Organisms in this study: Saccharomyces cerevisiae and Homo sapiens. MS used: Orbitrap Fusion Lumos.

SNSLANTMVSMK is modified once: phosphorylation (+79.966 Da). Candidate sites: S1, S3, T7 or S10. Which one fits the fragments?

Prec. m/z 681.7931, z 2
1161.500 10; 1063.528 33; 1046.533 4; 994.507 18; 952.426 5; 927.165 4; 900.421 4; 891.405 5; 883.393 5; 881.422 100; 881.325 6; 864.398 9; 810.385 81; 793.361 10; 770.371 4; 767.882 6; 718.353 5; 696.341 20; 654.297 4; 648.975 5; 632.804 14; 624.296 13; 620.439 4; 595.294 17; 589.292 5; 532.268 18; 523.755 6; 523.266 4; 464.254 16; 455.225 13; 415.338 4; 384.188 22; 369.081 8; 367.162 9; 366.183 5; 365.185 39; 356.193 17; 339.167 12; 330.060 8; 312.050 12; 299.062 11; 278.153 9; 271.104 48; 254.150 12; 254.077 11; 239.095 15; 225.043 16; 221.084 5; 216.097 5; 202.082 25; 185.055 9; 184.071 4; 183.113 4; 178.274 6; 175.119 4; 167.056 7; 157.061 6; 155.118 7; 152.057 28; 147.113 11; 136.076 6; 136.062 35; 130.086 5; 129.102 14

The assignment to S3 agrees with b2 at 202.082 and y10 at 1161.500, while the assignment to S1 does not. Ion(s) y6 at 696.341, y7 at 810.385 and y8 at 881.422: match for S3, no match for T7. y3 at 365.185, y7 at 810.385 and y8 at 881.422 will fit S3 but will not fit S10. With the modification at S3, the peptide reads SNS(ph)LANTMVSMK.

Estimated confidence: 0.99
Fragment assignments:
  147.11 y1
  278.15 y2
  365.19 y3
  464.25 y4
  595.29 y5
  696.34 y6
  810.39 y7
  881.42 y8
  994.51 y9
  1161.50 y10
  202.08 b2
  369.08 b3
  129.10 y1-18
  130.09 y1-17
  793.36 y7-17
  864.40 y8-17
  1063.53 y10-98
  532.27 y10-98(2+)
  589.29 y11-98(2+)
  184.07 b2-18
  185.06 b2-17
  271.10 b3-98
  384.19 b4-98
  455.23 b5-98
  881.33 b8-18
  900.42 b9-98
  632.80 p-98(2+)
  216.10 internal NT
  366.18 y3 iso1